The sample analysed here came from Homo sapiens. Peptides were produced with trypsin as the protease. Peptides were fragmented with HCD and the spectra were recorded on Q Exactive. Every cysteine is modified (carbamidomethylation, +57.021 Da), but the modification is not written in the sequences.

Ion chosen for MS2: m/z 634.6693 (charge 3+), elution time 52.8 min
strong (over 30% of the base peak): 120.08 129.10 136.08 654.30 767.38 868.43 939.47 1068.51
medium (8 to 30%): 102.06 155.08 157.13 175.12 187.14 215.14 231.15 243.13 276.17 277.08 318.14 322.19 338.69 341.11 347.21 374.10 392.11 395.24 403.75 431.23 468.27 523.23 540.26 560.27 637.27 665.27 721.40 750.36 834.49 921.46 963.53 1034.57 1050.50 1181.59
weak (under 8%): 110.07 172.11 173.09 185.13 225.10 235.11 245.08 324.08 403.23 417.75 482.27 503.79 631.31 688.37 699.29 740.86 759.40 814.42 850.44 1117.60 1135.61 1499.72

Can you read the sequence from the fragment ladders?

With a charge of 3+, the precursor at m/z 634.6693 amounts to 1900.986 Da as a neutral molecule.

y ladder (C-terminus first), start = water + proton (19.018):
y1 175.12: +156.10 = R
y2 322.19: +147.07 = F
y? 540.26: +218.07 = tentatively A + M(+15.99), or M + S, order unknown
y? 654.30: +114.04 = N
y? 767.38: +113.08 = L/I
y? 868.43: +101.05 = T
y? 939.47: +71.04 = A
y? 1068.51: +129.04 = E
y? 1181.59: +113.08 = L/I
Final y -> MH+: 720.40 = a gap that this step does not resolve

b series read N-terminus first; origin at a proton (1.007):
b2 276.17: +275.16 = tentatively F + K, order unknown
b? 721.40: +445.23 = a gap that this step does not resolve
b? 834.49: +113.09 = L/I
b? 963.53: +129.04 = E
b? 1034.57: +71.04 = A
b? 1135.61: +101.04 = T

Putting the steps together: <275.16><445.23>LEATLN<218.07>FR. This is not a full sequence. Mass does not tell L from I, so L stands for either.

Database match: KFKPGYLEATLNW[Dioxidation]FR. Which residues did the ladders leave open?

275.16 Da is KF, whose residues add up to 275.163.
445.23 Da is KPGY, whose residues add up to 445.233.
218.07 Da is W[Dioxidation], whose residues add up to 218.069.
Its calculated mass is 1900.984 Da, and the precursor gives 1900.986.

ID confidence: fairly confident
Fragment matches: 102.06 E immonium, 120.08 F immonium, 136.08 Y immonium, 155.08 int PG, 173.09 int AT, 175.12 y1, 187.14 int TL-CO, 215.14 int TL, 243.13 int LE, 276.17 b2, 318.14 int PGY, 322.19 y2, 417.75 b7++, 431.23 int PGYL, 482.27 b8++, 523.23 y3-NH3, 540.26 y3, 560.27 int PGYLE, 631.31 int PGYLEA, 637.27 y4-NH3, 654.30 y4, 721.40 b6, 740.86 y12-H2O++, 767.38 y5, 834.49 b7, 868.43 y6, 921.46 y7-H2O, 939.47 y7, 963.53 b8, 1034.57 b9, 1050.50 y8-H2O, 1068.51 y8, 1117.60 b10-H2O, 1135.61 b10, 1181.59 y9